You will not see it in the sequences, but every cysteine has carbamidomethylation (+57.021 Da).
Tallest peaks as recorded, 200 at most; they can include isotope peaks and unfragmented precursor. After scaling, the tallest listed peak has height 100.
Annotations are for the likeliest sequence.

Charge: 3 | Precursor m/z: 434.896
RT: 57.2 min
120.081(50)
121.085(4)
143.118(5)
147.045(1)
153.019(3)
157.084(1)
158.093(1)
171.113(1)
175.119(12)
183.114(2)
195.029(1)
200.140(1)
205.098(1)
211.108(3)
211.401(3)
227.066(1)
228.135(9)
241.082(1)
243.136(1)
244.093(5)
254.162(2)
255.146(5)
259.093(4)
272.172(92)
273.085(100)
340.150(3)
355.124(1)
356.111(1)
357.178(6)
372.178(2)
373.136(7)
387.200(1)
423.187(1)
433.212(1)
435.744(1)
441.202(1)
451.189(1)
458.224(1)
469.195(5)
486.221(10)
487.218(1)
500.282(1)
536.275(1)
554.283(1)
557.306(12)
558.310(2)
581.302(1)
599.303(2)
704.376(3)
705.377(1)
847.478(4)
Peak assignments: y2 272.172; Imm-F 120.081; y1 175.119; y5 557.306; b4 486.221; b2 228.135; int NEE 373.136; b3 357.178; int GL-CO 143.118; b4-NH3 469.195; y2-NH3 255.146; int NE 244.093; int EE 259.093; Imm-F iso1 121.085; y6 704.376; b2-NH3 211.108; b3-NH3 340.150; y5 iso1 558.310; y2-H2O 254.162; b5 599.303; int EEI 372.178; a4 458.224; int NEE-H2O 355.124; int EE-H2O 241.082; int GL 171.113; int EI 243.136; int FGLD 433.212; y6 iso1 705.377; y1-NH3 158.093; int FG 205.098; y3 387.200; y4 500.282; a2 200.140
Likeliest peptide: LNEEIFGLDPR (confident)
Elemental formula: C58H91N15O19 | Share of listed intensity explained: 67% | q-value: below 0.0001 | From protein: Large ribosomal subunit protein uL4 (rplD, Q57CQ9) | Precursor neutral mass: 1301.666 Da

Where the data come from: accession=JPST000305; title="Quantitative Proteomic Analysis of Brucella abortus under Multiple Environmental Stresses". Taxonomy: Brucella abortus. Brucella abortus was exposed for 3 h to seven single stresses (serum, nutrient starvation, acid/heat/salt/osmotic, peroxide/nitric oxide, oxygen deficiency, iron limitation, polymyxin B) and a combined multi-stress, then compared with a control grown in tryptic soy broth. Label-free proteomics quantified the proteome changes, with two biological and two technical replicates per condition. Sample conditions: strain: 104-M; material: cells. The protein sample was treated with trypsin for digestion. Which instrument? Q Exactive.